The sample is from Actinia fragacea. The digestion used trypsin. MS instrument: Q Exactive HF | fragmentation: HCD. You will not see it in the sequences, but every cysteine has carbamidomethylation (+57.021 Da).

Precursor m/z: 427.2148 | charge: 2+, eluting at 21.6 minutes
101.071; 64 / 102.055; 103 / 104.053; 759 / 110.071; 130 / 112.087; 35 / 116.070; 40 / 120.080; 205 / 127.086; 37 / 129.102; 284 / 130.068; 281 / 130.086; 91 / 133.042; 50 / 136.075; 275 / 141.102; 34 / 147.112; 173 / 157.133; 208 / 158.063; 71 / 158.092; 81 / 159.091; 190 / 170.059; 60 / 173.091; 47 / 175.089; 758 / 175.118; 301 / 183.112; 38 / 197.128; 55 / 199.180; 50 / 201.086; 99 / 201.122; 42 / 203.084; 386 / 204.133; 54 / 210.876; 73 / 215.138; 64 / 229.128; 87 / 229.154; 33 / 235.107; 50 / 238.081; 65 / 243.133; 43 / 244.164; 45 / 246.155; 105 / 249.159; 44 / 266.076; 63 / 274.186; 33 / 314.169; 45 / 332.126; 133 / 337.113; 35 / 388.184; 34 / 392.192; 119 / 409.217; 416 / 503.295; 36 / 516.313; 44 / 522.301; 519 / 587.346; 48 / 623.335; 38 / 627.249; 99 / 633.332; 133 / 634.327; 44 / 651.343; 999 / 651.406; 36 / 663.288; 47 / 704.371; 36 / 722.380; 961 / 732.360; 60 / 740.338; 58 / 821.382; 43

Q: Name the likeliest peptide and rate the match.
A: MAEIYAR (firm, 99%)

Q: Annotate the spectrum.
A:
175.118 y1
246.155 y2
409.217 y3
522.301 y4
651.343 y5
722.380 y6
203.084 b2
332.126 b3
158.092 y1-NH3
229.128 y2-NH3
392.192 y3-NH3
633.332 y5-H2O
704.371 y6-H2O
175.089 a2
173.091 internal AE-CO
201.086 internal AE
215.138 internal EI-CO
235.107 internal YA
243.133 internal EI
314.169 internal AEI
102.055 imm(E)
104.053 imm(M)
112.087 imm(R-NH3)
136.075 imm(Y)

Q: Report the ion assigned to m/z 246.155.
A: Peak m/z 246.155 -> y2: the last 2 residues (AR), charge 1+.

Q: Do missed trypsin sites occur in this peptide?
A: None present.

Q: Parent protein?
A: cathepsin X (LOC116298646, A0A6P8I3A7, Actinia tenebrosa), residues 197 to 203.